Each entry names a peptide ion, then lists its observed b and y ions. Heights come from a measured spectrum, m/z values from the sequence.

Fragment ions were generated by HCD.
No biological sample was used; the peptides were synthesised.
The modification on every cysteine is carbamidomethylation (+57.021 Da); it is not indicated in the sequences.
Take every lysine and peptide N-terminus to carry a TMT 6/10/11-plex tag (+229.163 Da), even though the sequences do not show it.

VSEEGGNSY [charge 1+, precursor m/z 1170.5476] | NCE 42
182.081	30	y1
269.113	40	y2
329.239	999	b1
416.271	789	b2
545.313	639	b3
674.356	300	b4
731.377	200	b5
788.399	90	b6
902.442	60	b7

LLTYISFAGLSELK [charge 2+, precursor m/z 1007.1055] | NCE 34
343.254	999	b1
376.276	899	y1
456.338	689	b2
489.360	490	y2
557.386	579	b3
618.402	150	y3
705.434	320	y4
720.449	569	b4
818.518	100	y5
833.533	390	b5
875.540	320	y6
920.565	200	b6
946.577	250	y7
1067.634	70	b7
1093.646	130	y8
1138.671	130	b8
1180.677	300	y9
1195.692	70	b9
1293.762	120	y10
1308.776	50	b10
1395.808	20	b11
1456.825	70	y11
1524.851	30	b12
1557.873	70	y12
1670.957	40	y13

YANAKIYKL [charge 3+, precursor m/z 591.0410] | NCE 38
393.234	916	b1
464.271	458	b2
489.360	458	y2
503.808	874	b5 2+
560.350	708	b6 2+
561.886	250	y5 2+
578.314	416	b3
597.405	375	y6 2+
641.882	375	b7 2+
649.351	250	b4
652.423	916	y3
654.426	500	y7 2+
689.945	999	y8 2+
765.507	458	y4
1006.609	42	b5
1119.693	42	b6

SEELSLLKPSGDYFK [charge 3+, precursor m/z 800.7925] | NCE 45
317.202	320	b1
376.276	490	y1
446.245	509	b2
523.344	250	y2
575.287	999	b3
679.918	70	b8 2+
686.407	360	y3
688.371	569	b4
700.403	20	y8 2+
775.404	919	b5
801.434	50	y4
857.985	30	b12 2+
858.456	120	y5
888.488	330	b6
945.488	90	y6
1001.572	160	b7
1042.541	280	y7

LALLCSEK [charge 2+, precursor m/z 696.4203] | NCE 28
343.254	909	b1
376.276	619	y1
376.694	10	y4 2+
414.291	999	b2
433.236	10	y5 2+
505.318	190	y2
527.375	999	b3
592.350	460	y3
640.460	629	b4
752.381	909	y4
800.490	270	b5
865.465	779	y5
887.522	120	b6
978.549	559	y6
1016.565	250	b7
1049.586	859	y7

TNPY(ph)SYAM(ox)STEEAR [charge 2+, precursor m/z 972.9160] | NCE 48
175.119	839	y1
246.156	769	y2
331.218	719	b1
375.199	310	y3
445.261	999	b2
504.241	320	y4
542.314	90	b3
605.289	340	y5
692.321	260	y6
785.343	70	b4
872.375	120	b5
1035.439	70	b6

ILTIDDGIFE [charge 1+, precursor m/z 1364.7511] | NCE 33
295.129	40	y2
343.254	859	b1
456.338	729	b2
557.386	999	b3
670.470	280	b4
785.497	609	b5
900.524	869	b6
957.545	719	b7
1070.630	460	b8
1217.698	160	b9

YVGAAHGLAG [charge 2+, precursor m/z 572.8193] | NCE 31
147.076	20	y2
393.234	10	b1
414.732	280	b6 2+
443.243	999	b7 2+
454.241	40	y5
499.785	300	b8 2+
535.303	170	b9 2+
620.361	40	b4
691.398	130	b5
828.457	20	b6

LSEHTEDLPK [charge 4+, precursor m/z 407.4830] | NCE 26
237.168	420	y2 2+
348.698	40	b4 2+
376.276	370	y1
399.221	80	b5 2+
463.743	80	b6 2+
473.328	450	y2
521.256	999	b7 2+
559.329	20	b3
577.798	90	b8 2+
696.388	40	b4
1041.505	10	b7

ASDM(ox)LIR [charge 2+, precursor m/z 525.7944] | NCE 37
175.119	893	y1
288.203	74	y2
301.207	117	b1
388.239	53	b2
401.287	53	y3
503.266	999	b3
548.323	106	y4
650.302	255	b4
750.381	21	y6
763.386	202	b5
876.470	64	b6

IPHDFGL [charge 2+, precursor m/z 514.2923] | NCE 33
132.102	10	y1
189.123	30	y2
336.192	30	y3
343.254	190	b1
346.700	999	b4 2+
420.234	150	b5 2+
440.307	70	b2
448.745	230	b6 2+
577.366	80	b3
685.330	20	y6
692.393	80	b4

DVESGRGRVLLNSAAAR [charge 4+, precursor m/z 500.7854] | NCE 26
175.119	106	y1
295.156	15	y6 2+
317.193	91	y3
345.197	151	b1
362.867	30	b8 3+
388.230	76	y4
433.584	15	b10 3+
437.235	15	b6 2+
444.266	30	b2
447.600	30	y13 3+
471.279	30	b11 3+
475.262	106	y5
476.611	999	y14 3+
509.293	30	b12 3+
538.304	30	b13 3+
552.648	333	y16 3+
561.983	61	b14 3+
564.336	45	y11 2+
573.308	394	b3
585.662	242	b15 3+
589.305	106	y6
609.341	272	b16 3+
702.389	30	y7
706.415	45	b11 2+

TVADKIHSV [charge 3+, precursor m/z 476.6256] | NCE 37
118.086	30	y1
205.118	90	y2
331.218	40	b1
342.177	80	y3
430.286	70	b2
487.308	999	b5 2+
501.323	40	b3
543.850	769	b6 2+
612.379	40	b7 2+
616.350	140	b4

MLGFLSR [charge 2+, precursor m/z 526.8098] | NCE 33
175.119	999	y1
262.151	100	y2
361.211	500	b1
375.235	50	y3
474.295	270	b2
522.303	30	y4
531.316	400	b3
579.325	260	y5
678.385	969	b4
692.409	400	y6
791.469	639	b5
878.501	400	b6